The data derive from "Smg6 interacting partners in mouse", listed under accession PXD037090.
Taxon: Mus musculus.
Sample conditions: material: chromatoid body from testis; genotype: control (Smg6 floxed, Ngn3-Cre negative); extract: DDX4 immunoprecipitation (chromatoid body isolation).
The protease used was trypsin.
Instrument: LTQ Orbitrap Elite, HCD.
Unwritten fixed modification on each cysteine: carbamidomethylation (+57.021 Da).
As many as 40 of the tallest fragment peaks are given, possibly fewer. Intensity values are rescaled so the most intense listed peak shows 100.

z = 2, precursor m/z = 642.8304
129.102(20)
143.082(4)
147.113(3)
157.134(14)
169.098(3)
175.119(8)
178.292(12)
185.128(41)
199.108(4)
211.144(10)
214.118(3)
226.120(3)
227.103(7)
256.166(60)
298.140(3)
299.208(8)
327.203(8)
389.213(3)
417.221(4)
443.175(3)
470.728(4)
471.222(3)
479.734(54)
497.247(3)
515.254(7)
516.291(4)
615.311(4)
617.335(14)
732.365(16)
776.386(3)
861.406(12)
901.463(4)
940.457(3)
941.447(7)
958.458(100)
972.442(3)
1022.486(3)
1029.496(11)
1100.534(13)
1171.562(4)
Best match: LAAAPEDTVQNR
Confidence: almost certain, 99%
Modifications: none
Monoisotopic mass: 1283.6470 Da
Error: -0.6 ppm
Cleavages seen: 10 of 11
Order not shown by the fragments: Q10-N11
Peak annotations: 143.08 = internal-AA, 157.13 = a2, 169.10 = internal-AP, 175.12 = y1, 185.13 = b2, 199.11 = internal-PE-28, 214.12 = internal-AAA, 227.10 = internal-PE, 256.17 = b3, 298.14 = internal-APE, 299.21 = a4, 327.20 = b4, 417.22 = y3, 443.18 = internal-PEDT, 470.73 = y8-18^2+, 471.22 = y8-17^2+, 479.73 = y8^2+, 515.25 = y9^2+, 516.29 = y4, 617.34 = y5, 732.37 = y6, 861.41 = y7, 940.46 = y8-18, 958.46 = y8, 1029.50 = y9, 1100.53 = y10, 1171.56 = y11